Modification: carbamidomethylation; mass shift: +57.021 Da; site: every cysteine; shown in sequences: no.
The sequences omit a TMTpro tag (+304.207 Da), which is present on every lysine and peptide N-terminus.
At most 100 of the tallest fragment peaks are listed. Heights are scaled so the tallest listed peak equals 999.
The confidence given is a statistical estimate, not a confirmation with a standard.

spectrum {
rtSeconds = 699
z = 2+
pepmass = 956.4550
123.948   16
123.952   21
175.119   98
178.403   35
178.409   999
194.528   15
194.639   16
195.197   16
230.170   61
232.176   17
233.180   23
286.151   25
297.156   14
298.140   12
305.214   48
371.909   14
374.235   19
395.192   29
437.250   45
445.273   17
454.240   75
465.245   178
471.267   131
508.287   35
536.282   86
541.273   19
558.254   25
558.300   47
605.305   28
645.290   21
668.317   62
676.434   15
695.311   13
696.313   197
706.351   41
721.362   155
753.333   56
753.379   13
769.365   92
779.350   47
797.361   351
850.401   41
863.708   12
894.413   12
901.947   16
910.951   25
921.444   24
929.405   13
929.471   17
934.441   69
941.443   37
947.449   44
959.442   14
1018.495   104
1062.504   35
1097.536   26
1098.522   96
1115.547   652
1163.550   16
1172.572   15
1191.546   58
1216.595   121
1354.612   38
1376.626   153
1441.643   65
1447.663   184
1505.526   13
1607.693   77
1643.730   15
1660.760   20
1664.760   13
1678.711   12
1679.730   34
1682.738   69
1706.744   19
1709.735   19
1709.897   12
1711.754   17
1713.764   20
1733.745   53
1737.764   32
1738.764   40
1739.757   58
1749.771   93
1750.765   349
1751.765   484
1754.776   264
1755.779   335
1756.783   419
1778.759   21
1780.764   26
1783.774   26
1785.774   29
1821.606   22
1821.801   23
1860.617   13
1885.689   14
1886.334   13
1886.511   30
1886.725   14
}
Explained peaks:
  175.119 y1
  286.151 y2-NH3
  297.156 PAQ internal
  298.140 PAE internal
  305.214 whole tag
  395.192 PPAE internal
  437.250 a1
  454.240 y4-NH3
  465.245 b1
  471.267 y4
  508.287 a2
  536.282 b2
  541.273 y5-NH3
  558.254 PPAEY internal
  558.300 y5
  645.290 PPAEYS internal
  668.317 a3
  696.313 b3
  721.362 y6
  769.365 a4
  779.350 b4-H2O
  797.361 b4
  850.401 y7
  894.413 b5
  921.444 y8
  947.449 precursor-H2O^2
  1018.495 y9
  1062.504 b7
  1097.536 y10-H2O
  1098.522 y10-NH3
  1115.547 y10
  1163.550 a8
  1191.546 b8
  1216.595 y11
  1354.612 b9
  1376.626 y12
  1441.643 b10
  1447.663 y13
Peptide candidates:
1. CACTPPAEYSPAQR (prob. 99%)
PTMs: only the fixed ones | Precursor error: +0.8 ppm | Bond coverage: 11 of 13 | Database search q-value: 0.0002 | Taxon: Homo sapiens | Precursor neutral mass: 1910.895 Da

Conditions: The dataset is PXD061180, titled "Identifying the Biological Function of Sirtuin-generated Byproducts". This sample is of Homo sapiens origin. Sample details: strain: HCT116; material: cell lysate; extract: soluble fraction after 48-58 °C heat gradient; multiplexed treatments: water control, O-acetyl-ADP-ribose, ADP-ribose, nicotinamide, NAD, AMP (1 mM each). The protease used was trypsin. Setup: Orbitrap Fusion Lumos, HCD.